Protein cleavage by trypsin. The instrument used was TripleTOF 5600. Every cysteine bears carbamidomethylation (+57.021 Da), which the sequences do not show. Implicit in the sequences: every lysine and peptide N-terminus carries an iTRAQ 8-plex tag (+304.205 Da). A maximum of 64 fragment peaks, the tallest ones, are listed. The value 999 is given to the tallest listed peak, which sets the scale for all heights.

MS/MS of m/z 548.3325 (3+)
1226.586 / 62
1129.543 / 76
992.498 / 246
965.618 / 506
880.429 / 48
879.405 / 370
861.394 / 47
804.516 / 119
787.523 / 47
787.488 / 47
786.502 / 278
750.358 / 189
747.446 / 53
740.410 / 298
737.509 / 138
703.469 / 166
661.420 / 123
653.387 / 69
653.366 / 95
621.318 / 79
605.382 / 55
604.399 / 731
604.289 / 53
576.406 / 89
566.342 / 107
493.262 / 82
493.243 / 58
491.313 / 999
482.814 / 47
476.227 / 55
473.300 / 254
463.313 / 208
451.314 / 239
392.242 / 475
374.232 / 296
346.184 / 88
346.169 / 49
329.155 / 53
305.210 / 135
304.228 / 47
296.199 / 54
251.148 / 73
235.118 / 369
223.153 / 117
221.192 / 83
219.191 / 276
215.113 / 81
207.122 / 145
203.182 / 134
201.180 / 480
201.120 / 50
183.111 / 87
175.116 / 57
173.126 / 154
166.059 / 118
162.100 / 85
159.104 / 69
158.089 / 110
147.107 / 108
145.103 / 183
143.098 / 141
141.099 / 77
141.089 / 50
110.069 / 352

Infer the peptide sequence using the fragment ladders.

The precursor is at m/z 548.3325, its charge is 3+, and its neutral mass is 1641.976 Da.

The y series goes from the C-terminus, and its starting value is water plus a proton (19.018):
y1 451.314: +432.296 = K(+304.21)
y2 566.342: +115.028 = D
y3 653.387: +87.045 = S
y4 740.410: +87.023 = S
Intact peptide (MH+) less the final y ion: 902.57 = an open gap

In the b series, reading runs from the N-terminus and begins at a proton (1.007):
b1 392.242: +391.235 = S with the terminal +304.21
b2 491.313: +99.071 = V
b3 604.399: +113.086 = L/I
b4 703.469: +99.070 = V
b5 804.516: +101.047 = T

The complement of y 740.410 lies 99.06 from b 804.516: V

Peptide: SVIVTVSSDK | calculated mass: 1641.976 Da. Telling L from I takes more than these masses.

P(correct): 99%
Peak assignments: 451.31: y1, 566.34: y2, 653.39: y3, 740.41: y4, 392.24: b1, 491.31: b2, 604.40: b3, 703.47: b4, 804.52: b5, 473.30: b2-H2O, 786.50: b5-H2O, 463.31: a2, 576.41: a3
Apparently also in the isolation window: KLDPHIEEQFGGGR [z=4] - 346.18: y4, 750.36: y7, 1129.54: y10, 1226.59: y11